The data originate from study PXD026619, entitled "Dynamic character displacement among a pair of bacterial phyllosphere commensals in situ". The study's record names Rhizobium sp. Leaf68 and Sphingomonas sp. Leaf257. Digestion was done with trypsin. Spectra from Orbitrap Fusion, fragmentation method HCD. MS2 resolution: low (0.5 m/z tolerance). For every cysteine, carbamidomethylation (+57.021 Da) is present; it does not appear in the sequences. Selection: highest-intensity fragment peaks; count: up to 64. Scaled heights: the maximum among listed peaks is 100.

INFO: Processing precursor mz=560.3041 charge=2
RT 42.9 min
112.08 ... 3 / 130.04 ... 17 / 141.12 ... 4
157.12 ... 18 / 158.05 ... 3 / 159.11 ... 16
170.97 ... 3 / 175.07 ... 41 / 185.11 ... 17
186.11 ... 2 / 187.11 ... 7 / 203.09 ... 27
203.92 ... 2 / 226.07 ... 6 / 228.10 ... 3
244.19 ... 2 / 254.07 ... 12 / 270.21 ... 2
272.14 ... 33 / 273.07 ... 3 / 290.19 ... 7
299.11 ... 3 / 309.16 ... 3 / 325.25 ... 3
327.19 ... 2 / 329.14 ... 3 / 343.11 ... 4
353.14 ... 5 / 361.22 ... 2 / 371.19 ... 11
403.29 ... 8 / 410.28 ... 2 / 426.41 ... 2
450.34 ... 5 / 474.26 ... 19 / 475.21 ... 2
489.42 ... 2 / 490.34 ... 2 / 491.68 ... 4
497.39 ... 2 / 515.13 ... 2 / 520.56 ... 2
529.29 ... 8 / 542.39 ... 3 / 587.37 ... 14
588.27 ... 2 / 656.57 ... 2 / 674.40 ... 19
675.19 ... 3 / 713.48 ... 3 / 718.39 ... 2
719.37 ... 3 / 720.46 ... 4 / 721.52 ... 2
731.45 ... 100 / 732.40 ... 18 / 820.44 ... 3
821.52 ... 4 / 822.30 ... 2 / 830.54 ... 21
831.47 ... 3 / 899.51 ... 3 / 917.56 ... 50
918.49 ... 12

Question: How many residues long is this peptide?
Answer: Number of residues: 11.

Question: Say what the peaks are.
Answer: 403.29 = y3 | 474.26 = y4 | 587.37 = y5 | 674.40 = y6 | 731.45 = y7 | 917.56 = y9 | 203.09 = b2 | 157.12 = y1-18 | 713.48 = y7-18 | 899.51 = y9-18 | 185.11 = b2-18 | 272.14 = b3-18 | 371.19 = b4-18 | 361.22 = a4 | 175.07 = y1 or a2 | 830.54 = y8 or b9 | 475.21 = y4 M+1 | 588.27 = y5 M+1 | 732.40 = y7 M+1 | 918.49 = y9 M+1

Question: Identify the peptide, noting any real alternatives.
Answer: TTSVGSLAIDR
Assignment confidence: 99%

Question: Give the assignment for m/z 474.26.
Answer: The peak at m/z 474.26 is assigned to y4, which represents the last 4 residues (AIDR), charge 1+.

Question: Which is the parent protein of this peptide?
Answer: Aldehyde dehydrogenase (NADP(+)) (HKX05_17120, A0A7Y7QZE8, Sphingomonas sanguinis), residues 461 to 471; it is shared, with other genes numbering 4.